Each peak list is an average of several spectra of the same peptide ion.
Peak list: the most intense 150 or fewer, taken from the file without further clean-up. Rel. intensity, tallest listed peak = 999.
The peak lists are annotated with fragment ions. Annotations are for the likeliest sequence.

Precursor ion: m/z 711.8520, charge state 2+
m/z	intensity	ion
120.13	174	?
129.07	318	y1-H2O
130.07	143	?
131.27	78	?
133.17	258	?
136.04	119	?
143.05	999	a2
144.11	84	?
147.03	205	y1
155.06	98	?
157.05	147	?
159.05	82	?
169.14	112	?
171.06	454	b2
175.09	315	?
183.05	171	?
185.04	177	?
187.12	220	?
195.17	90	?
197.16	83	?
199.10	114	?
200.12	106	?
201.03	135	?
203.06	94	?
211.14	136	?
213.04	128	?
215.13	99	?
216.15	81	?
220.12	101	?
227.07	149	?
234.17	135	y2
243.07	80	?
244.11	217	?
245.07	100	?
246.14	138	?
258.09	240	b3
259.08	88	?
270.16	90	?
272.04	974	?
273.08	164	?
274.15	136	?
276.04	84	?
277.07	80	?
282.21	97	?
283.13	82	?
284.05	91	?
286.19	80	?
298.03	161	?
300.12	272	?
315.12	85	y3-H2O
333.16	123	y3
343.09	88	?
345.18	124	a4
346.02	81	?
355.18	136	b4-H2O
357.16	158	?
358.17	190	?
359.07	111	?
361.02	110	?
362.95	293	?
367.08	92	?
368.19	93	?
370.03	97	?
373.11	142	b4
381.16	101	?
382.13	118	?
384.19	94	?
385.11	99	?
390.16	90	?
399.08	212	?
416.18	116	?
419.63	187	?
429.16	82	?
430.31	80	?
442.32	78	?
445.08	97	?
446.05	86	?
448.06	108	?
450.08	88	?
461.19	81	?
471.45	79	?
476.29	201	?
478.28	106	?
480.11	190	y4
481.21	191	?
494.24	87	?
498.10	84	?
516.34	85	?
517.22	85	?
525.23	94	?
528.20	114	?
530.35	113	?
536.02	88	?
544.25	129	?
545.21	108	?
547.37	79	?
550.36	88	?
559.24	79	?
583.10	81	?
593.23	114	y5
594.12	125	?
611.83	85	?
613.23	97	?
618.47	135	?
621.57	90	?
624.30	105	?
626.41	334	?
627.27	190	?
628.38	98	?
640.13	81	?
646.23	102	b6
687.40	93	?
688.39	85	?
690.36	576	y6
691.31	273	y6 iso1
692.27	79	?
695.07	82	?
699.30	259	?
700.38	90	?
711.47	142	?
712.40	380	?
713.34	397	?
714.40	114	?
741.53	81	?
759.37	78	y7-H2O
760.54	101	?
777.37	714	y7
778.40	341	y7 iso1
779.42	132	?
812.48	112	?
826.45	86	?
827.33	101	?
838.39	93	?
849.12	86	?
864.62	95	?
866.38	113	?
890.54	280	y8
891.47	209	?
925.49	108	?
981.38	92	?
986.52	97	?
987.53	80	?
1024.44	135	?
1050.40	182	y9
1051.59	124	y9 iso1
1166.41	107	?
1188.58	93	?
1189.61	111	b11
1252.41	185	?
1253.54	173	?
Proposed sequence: AVSDC[+57.0215]LSPLM[+15.9949]VSK, 0.99
Molecular formula: C59H103N15O21S2
Calculated mass: 1421.6894 Da
Bond coverage: 11 of 12

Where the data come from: Sample: Zea mays. The method of fragmentation was HCD. Low-resolution MS/MS; allow 0.5 m/z on fragment masses.